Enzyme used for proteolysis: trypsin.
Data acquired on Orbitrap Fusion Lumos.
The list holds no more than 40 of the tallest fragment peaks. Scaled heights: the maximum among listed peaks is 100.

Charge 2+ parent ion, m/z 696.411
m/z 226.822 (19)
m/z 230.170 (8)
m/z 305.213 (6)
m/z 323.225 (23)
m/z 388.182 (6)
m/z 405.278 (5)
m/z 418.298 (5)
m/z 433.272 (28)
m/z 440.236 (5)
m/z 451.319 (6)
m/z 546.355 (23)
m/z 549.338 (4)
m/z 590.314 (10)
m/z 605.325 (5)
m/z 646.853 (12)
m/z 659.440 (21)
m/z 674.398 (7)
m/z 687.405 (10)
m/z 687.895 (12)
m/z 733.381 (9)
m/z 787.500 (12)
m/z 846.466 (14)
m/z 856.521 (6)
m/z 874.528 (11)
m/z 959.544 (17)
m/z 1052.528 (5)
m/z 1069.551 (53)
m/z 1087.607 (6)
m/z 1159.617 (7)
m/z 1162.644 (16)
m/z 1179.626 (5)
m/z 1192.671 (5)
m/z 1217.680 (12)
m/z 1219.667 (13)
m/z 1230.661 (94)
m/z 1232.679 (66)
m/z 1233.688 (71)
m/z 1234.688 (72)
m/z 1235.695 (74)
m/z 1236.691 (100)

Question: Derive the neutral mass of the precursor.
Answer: 1390.807 Da = 2 × (m/z − 1.00728).

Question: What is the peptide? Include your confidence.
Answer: (tmtpro)-QLLQSLTER - 0.99

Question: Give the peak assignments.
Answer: 605.325 y5 | 733.381 y6 | 846.466 y7 | 959.544 y8 | 433.272 b1 | 546.355 b2 | 659.440 b3 | 787.500 b4 | 874.528 b5 | 388.182 y3-NH3 | 856.521 b5-H2O | 405.278 a1 | 687.405 prec-H2O 2+ | 687.895 prec-NH3 2+ | 305.213 tag ion

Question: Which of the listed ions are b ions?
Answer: b1, b2, b3, b4 and b5.

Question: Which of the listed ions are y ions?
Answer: y5, y6, y7 and y8.